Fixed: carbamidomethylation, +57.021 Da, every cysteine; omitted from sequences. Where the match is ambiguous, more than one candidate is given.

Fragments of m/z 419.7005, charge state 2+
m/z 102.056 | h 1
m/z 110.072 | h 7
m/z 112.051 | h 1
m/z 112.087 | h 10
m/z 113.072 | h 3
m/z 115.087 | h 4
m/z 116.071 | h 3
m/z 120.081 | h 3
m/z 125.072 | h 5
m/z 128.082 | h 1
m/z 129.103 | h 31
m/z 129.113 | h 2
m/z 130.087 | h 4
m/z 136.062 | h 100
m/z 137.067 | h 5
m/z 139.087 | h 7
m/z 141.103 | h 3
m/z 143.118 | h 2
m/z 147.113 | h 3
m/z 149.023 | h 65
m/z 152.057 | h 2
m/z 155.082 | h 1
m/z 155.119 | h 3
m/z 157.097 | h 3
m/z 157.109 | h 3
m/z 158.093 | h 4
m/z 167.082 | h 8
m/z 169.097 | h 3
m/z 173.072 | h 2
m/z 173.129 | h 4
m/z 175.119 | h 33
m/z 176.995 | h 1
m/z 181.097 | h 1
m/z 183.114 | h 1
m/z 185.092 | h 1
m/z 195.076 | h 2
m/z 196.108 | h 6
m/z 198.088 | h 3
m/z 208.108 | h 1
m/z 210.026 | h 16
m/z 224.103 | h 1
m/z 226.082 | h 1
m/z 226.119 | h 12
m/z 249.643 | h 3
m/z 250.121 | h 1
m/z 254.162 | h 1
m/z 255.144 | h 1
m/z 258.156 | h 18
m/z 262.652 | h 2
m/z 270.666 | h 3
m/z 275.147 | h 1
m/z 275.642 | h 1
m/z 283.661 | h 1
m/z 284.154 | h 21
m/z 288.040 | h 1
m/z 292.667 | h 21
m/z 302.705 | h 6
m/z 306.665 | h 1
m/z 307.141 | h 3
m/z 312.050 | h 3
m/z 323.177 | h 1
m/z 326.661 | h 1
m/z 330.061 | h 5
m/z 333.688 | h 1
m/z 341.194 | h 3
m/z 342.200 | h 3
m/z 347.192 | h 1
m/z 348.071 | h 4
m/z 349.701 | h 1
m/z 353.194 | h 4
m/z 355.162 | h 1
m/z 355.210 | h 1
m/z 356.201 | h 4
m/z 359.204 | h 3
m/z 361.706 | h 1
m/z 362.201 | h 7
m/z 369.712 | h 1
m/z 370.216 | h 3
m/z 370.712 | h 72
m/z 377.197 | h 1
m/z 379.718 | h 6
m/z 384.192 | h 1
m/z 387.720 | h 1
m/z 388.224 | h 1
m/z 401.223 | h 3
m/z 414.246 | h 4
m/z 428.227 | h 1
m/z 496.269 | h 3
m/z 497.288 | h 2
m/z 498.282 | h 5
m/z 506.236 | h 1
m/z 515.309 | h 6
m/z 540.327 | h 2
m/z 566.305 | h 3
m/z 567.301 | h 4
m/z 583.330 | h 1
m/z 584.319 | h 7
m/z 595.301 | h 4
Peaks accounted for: 112.087 imm R-NH3 | 129.113 imm R | 157.109 y1-H2O | 158.093 y1-NH3 | 175.119 y1 | 254.162 y2-H2O | 255.144 y2-NH3 | 258.156 b2 | 283.661 b6-H3PO4^2+ | 370.712 precursor-H3PO4^2+ | 414.246 y4 | 566.305 b6-H3PO4
Top candidate: TRS[Phospho]AAPR (confidence 80%); T[Phospho]RSAAPR (confidence 10%)
Protein match: Uncharacterized protein (NCU00459, U9W3D4); Observed mass: 837.386 Da

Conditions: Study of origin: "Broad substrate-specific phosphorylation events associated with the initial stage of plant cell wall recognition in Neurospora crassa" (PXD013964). Sample source (organism): Neurospora crassa. Conditions of this sample: strain: FGSC 2489; genotype: wild type; medium: Vogel's salts, pre-grown on 2% sucrose; treatment: D-xylose; dose: 2 mM; time: 2 minute; extract: IMAC phosphopeptide enrichment. For digestion, trypsin was used. Run on Q Exactive.